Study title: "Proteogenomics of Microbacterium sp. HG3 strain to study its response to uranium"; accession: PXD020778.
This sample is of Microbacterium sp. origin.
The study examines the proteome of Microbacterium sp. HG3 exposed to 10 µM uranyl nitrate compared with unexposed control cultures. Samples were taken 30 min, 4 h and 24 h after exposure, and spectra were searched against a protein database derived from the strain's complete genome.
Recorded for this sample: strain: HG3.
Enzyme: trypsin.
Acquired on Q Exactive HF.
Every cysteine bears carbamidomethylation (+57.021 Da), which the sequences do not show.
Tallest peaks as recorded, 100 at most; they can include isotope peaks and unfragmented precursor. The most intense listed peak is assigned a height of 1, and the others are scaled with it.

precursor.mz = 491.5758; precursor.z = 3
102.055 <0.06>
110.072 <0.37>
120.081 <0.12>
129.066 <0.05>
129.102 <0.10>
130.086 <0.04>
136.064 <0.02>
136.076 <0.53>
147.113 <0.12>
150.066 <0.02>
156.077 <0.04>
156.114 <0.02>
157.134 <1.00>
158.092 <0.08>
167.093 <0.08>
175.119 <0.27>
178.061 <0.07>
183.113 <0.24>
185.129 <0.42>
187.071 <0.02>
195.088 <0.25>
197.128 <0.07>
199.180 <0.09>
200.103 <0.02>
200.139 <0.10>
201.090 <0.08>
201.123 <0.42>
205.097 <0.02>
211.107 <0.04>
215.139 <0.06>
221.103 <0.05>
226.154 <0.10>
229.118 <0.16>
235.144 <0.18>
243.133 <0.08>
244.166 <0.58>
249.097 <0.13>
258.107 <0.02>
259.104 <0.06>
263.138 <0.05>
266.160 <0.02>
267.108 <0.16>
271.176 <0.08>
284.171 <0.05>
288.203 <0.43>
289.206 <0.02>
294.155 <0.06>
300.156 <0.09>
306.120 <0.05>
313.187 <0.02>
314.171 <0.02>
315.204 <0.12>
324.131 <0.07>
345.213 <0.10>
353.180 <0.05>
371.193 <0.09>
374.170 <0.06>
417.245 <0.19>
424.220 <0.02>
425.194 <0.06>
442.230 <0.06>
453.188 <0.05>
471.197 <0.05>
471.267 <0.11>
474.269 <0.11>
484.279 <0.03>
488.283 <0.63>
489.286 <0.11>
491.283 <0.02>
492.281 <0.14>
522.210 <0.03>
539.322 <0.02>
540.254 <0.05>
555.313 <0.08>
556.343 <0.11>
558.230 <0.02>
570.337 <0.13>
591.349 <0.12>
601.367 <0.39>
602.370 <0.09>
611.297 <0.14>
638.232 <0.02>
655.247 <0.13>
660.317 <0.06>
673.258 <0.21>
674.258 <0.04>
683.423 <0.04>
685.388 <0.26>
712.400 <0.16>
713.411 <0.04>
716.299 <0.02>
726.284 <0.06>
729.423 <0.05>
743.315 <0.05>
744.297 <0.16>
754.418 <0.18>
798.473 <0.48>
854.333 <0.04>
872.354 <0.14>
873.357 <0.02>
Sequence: EHGFSDAQIAEIR (speculative); or EHGFSDAQLAELR (speculative); or EHGFSDAQIAELR (speculative); or EHGFSDAQLAEIR (speculative)
Explained peaks (top candidate):
ion	m/z
a1	102.055
H immonium	110.072
F immonium	120.081
y1-NH3	158.092
y1	175.119
b2-H2O	249.097
b2	267.108
y2-NH3	271.176
y2	288.203
y2 isotope	289.206
b3-H2O	306.120
internal-AQI	313.187
internal-IAE	314.171
b3	324.131
y3	417.245
internal-QIAE	442.230
b4-H2O	453.188
b4	471.197
y4	488.283
y4 isotope	489.286
b5	558.230
y5	601.367
y5 isotope	602.370
b6-H2O	655.247
b6	673.258
b6 isotope	674.258
y6-NH3	712.400
a7	716.299
b7-H2O	726.284
y6	729.423
b7	744.297
b8	872.354
b8 isotope	873.357
Likely co-fragmented peptide: AIIEQLAPK (2+), giving y1 147.113, b2 185.129, y2 244.166, y3 315.204, b5 555.313, y5 556.343, y6 685.388, y7 798.473